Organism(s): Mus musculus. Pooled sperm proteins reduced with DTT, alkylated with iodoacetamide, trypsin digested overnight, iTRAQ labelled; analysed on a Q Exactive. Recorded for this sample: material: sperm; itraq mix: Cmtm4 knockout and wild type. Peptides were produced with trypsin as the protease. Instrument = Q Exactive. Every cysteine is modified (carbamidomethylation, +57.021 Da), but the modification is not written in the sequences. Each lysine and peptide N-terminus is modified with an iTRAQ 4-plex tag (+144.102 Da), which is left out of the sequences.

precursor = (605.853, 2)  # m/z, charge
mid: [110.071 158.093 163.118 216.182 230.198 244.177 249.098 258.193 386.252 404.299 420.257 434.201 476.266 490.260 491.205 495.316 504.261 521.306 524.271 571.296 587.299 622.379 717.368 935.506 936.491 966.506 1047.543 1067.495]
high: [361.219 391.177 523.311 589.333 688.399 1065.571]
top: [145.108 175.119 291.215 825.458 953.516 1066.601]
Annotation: 175.12 y1; 361.22 y3; 490.26 y4; 589.33 y5; 688.40 y6; 825.46 y7; 953.52 y8; 258.19 b1; 386.25 b2; 523.31 b3; 622.38 b4; 158.09 y1-NH3; 935.51 y8-H2O; 936.49 y8-NH3; 230.20 a1; 495.32 a3; 110.07 immonium H; 145.11 tag ion
Peptide matches:
  IQHVVESVR	99%
Formula: C50[13C]3H91N16[15N]O15; Explained intensity: 53%; Protein match: Golgb1 protein (Golgb1, B2RWW2); Order taken from the database: S7-V8